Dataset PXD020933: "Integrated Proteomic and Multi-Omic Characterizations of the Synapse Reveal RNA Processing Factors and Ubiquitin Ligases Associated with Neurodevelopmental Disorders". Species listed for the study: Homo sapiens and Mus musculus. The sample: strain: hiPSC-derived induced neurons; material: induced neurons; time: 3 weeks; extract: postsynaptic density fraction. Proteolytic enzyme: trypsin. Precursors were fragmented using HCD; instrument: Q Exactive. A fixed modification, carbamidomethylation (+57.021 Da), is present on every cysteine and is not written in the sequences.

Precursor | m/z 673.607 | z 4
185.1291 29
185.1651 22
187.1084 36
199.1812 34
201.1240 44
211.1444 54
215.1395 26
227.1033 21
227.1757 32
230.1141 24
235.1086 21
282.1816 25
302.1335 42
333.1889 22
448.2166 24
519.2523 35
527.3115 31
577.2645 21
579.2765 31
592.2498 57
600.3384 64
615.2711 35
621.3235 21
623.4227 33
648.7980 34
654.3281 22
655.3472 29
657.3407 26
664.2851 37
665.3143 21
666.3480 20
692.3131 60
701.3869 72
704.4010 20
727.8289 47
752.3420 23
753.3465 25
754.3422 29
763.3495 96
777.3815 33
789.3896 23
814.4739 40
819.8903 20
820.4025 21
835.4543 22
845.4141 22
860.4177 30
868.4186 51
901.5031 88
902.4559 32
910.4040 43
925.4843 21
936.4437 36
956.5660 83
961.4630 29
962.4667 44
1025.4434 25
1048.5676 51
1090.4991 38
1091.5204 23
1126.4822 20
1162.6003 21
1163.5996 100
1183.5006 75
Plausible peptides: {"KKGPLVFGEPIAASLGTDGTHYW(+31.99)SK": "85%"}
Modified residues: dioxidation on W23
Precursor neutral mass: 2690.399 Da
Peak assignments:
230.1141	int AAS
282.1816	int PIA
527.3115	b10^2+
579.2765	y16^3+
592.2498	y10^2+
615.2711	y4
623.4227	b6
648.7980	y11^2+
692.3131	y12^2+
727.8289	y13^2+
752.3420	y5
754.3422	y14-H2O^2+
763.3495	y14^2+
819.8903	y15^2+
868.4186	y16^2+
910.4040	y7
956.5660	b9
961.4630	y18^2+
1025.4434	y8
1126.4822	y9
1183.5006	y10